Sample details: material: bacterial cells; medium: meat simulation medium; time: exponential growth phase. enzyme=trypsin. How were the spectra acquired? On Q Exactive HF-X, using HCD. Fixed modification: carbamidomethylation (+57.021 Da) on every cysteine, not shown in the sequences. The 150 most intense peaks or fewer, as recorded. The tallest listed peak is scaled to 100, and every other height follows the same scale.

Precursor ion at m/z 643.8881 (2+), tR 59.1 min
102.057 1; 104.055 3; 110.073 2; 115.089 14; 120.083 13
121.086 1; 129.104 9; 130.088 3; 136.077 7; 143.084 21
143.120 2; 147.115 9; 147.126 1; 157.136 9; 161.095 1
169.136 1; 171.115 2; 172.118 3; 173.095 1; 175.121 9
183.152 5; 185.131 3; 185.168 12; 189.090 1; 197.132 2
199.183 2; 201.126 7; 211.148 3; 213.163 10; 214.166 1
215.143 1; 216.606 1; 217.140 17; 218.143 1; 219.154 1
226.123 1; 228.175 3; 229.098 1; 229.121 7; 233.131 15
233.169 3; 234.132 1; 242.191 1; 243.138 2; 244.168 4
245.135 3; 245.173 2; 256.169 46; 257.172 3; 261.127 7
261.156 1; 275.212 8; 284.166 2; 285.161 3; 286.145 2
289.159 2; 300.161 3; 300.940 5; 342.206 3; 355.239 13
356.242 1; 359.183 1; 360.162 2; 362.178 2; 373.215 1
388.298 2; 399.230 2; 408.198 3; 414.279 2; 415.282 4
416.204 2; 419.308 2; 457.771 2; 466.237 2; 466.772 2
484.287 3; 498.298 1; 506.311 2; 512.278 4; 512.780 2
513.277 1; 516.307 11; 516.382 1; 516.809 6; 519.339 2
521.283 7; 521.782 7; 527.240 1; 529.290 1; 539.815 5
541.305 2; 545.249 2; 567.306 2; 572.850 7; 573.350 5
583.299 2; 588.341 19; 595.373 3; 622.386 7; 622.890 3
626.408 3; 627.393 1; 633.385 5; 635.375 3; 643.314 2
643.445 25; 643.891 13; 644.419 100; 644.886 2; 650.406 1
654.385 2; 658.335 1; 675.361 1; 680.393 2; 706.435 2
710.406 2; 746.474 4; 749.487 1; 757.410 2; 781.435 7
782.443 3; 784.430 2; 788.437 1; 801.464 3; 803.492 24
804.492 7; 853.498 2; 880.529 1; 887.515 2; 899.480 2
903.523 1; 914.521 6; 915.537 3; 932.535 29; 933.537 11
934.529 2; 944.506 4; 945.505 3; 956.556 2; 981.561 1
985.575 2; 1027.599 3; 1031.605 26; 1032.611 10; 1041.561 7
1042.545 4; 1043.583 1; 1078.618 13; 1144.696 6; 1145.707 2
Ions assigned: 102.06 is immonium E; 104.06 is immonium M; 115.09 is a1; 129.10 is y1-18; 130.09 is y1-17; 143.08 is b1; 143.12 is internal GI-28; 147.12 is y1; 171.12 is internal GI; 185.17 is internal IV-28; 201.13 is internal VE-28; 213.16 is internal IV; 214.17 is internal IV isotope; 217.14 is internal MI-28; 218.14 is internal MI-28 isotope; 228.18 is a2; 229.12 is internal VE; 242.19 is internal IK; 245.14 is internal MI; 256.17 is b2; 257.17 is b2 isotope; 275.21 is y2; 285.16 is internal GIN; 286.15 is internal VEG; 300.16 is internal EGI; 342.21 is internal IVE; 355.24 is b3; 356.24 is b3 isotope; 359.18 is internal INM; 388.30 is y3; 399.23 is internal IVEG; 416.20 is internal GINM; 457.77 is y8-18^2+; 466.77 is y8^2+; 484.29 is b4; 516.31 is y9^2+; 516.81 is y9^2+ isotope; 519.34 is y4; 541.31 is b5; 572.85 is y10^2+; 573.35 is y10^2+ isotope; 633.39 is y5; 635.38 is precursor-17^2+; 643.89 is precursor^2+; 654.39 is b6; 746.47 is y6; 803.49 is y7; 804.49 is y7 isotope; 899.48 is b8; 914.52 is y8-18; 932.54 is y8; 933.54 is y8 isotope; 1031.61 is y9; 1032.61 is y9 isotope; 1144.70 is y10; 1145.71 is y10 isotope
Assignment: [+43.0058]-VIVEGINMIKK
P(correct): 0.85
Modifications: carbamylation on the N-terminus
Elemental formula: C57H103N15O16S
Calculated monoisotopic mass: 1285.7428 Da
Matched intensity: 49%
Backbone bonds with an ion: 10 of 10
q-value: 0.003
From protein: Large ribosomal subunit protein uL24 (rplX, A0A1D2JVC5)
Protein positions: 33-43
Neutral mass: 1285.762 Da
Order not fixed by the main ion series: none